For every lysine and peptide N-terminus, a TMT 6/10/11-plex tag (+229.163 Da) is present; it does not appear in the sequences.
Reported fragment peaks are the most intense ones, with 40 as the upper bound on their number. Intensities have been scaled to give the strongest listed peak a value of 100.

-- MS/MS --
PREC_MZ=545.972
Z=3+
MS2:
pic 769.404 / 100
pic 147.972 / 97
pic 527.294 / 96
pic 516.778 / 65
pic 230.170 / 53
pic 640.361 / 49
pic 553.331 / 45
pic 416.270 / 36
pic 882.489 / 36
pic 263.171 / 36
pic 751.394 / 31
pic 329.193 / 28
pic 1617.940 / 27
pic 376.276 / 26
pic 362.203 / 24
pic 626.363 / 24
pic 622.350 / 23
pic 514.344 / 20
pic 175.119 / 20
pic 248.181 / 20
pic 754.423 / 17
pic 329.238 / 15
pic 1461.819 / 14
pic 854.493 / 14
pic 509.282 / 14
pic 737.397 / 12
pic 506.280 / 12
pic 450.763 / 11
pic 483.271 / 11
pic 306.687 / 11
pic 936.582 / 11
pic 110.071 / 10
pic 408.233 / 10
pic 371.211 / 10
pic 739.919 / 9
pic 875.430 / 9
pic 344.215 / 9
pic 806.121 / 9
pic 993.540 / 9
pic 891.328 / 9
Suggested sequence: VSHSELQVPTPGR - 0.99
Modifications: only the fixed ones
Molecular formula: C68[13C]4H119N20[15N]O22
Intensity explained: 58%
Bond coverage: 10 of 12
Protein: Protein VAC14 homolog (VAC14, A0A8P0SP25)
Position in protein: 494-506
Taxon: Canis lupus
Order not shown by the fragments: P9-T10, P11-G12
Identified fragments: 769.404 = b5+ | 527.294 = y5+ | 230.170 = tag ion | 640.361 = b4+ | 553.331 = b3+ | 416.270 = b2+ | 882.489 = b6+ | 751.394 = b5-H2O+ | 329.193 = y3+ | 626.363 = y6+ | 622.350 = b4-H2O+ | 175.119 = y1+ | 754.423 = y7+ | 329.238 = b1+ | 854.493 = a6+ | 509.282 = y5-H2O+ | 737.397 = y7-NH3+ | 110.071 = imm(H)

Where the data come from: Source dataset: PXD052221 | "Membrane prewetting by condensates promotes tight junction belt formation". Sampled organism(s): Canis lupus familiaris. Sample details: strain: MDCK-II. Protein digestion was performed with trypsin. Instrument of acquisition: Orbitrap Fusion Lumos.